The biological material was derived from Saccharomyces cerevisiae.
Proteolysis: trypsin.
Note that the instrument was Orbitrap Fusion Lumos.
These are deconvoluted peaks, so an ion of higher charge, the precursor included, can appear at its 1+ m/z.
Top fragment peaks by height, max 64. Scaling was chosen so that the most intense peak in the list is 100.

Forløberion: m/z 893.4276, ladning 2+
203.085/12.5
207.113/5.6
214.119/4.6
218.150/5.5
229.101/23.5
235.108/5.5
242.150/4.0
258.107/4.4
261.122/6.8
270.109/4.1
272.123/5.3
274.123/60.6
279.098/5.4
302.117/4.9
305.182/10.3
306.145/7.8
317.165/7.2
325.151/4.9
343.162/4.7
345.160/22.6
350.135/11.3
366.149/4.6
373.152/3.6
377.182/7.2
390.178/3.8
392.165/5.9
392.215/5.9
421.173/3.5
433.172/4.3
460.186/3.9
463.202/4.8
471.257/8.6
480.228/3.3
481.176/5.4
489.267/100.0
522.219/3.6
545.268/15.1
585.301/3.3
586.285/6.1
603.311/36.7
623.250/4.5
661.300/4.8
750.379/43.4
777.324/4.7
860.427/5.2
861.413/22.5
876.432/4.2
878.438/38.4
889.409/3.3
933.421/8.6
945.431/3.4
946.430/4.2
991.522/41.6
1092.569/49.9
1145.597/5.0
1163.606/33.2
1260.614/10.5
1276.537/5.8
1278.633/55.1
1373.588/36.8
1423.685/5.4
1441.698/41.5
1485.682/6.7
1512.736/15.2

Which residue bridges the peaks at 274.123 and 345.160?
Between the peaks lies a gap of 71.037, matching alanine (A), for which the residue mass is 71.037.

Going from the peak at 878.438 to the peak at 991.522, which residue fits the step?
The step is 113.084; leucine or isoleucine (L/I) has residue mass 113.084 and matches it.

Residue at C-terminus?
K (lysine).

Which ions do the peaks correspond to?
y2 +AK (218.15) | y3 +S (305.18) | y4 +S (392.22) | y5 +P (489.27) | y6 +N (603.31) | y7 +F (750.38) | y8 +Q (878.44) | y9 +L (991.52) | y10 +T (1092.57) | y11 +A (1163.61) | y12 +D (1278.63) | y13 +Y (1441.70) | y14 +A (1512.74) | b3 +AAM (274.12) | b4 +A (345.16) | b6 +YD (623.25) | y5-H2O (471.26) | y6-H2O (585.30) | y6-NH3 (586.29) | y8-H2O (860.43) | y8-NH3 (861.41) | y11-H2O (1145.60) | y12-H2O (1260.61) | y13-H2O (1423.69) | b8-H2O (777.32) | a4 (317.17) | int(AM) (203.09) | int(AY-CO) (207.11) | int(AY) (235.11) | int(LQ) (242.15) | int(PSS) (272.12) | int(YD) (279.10) | int(PSSA) (343.16) | int(AYD) (350.14) | int(MAY) (366.15) | int(QFN) (390.18) | int(AYDA) (421.17) | int(MAYD) (481.18)

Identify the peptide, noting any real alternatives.
AAMAYDATLQFNPSSAK (high, 99%)

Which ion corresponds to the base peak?
The peak at m/z 489.267 belongs to y5, i.e. the last 5 residues (PSSAK), charge 1+.

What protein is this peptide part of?
General transcriptional corepressor CYC8 (CYC8, P14922), residues 65 to 81.